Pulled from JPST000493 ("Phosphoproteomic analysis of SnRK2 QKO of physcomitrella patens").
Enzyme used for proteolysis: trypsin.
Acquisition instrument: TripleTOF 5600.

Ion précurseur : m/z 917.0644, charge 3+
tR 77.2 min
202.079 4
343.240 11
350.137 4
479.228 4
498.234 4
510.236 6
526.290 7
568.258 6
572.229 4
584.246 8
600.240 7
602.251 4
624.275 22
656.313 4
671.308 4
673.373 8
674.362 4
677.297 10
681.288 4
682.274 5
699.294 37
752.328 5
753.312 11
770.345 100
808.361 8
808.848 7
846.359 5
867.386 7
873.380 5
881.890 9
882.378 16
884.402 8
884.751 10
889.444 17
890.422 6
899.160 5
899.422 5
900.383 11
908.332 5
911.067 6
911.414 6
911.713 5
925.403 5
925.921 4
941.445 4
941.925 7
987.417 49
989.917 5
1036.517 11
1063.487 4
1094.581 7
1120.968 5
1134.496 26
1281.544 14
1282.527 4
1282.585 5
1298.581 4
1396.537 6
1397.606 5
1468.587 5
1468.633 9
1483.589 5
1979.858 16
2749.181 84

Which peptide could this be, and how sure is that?
NSSSSHVAPPSTNSDFFSEFGGS[+79.9663]PVK
Chance of being right: 99%

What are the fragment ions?
b2 202.079
y3 343.240
internal SDF 350.137
y4 510.236
y6-H3PO4 526.290
b12-NH3++ 568.258
b6 600.240
y6 624.275
a7 671.308
y7-H3PO4 673.373
b14++ 677.297
b7-H2O 681.288
b7-NH3 682.274
b7 699.294
b8-H2O 752.328
b8-NH3 753.312
b8 770.345
b16++ 808.361
b9 867.386
b17-NH3++ 873.380
b17++ 881.890
y8-H2O 882.378
precursor-H3PO4+++ 884.402
y9-H3PO4 889.444
y8 900.383
precursor-H2O+++ 911.067
b18++ 925.403
y18-H3PO4++ 941.445
y9 987.417
b19++ 989.917
y10-H3PO4 1036.517
y10 1134.496
y11 1281.544
y12-H3PO4 1298.581
b15 1468.633
y13 1483.589
y18 1979.858
precursor 2749.181

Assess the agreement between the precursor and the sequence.
We calculate m/z 917.0641, so the error is +0.3 ppm.

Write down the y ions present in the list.
y3, y4, y6, y8, y9, y10, y11, y13 and y18.

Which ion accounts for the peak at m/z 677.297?
That peak, m/z 677.297, is b14++: the first 14 residues (NSSSSHVAPPSTNS), charge 2+.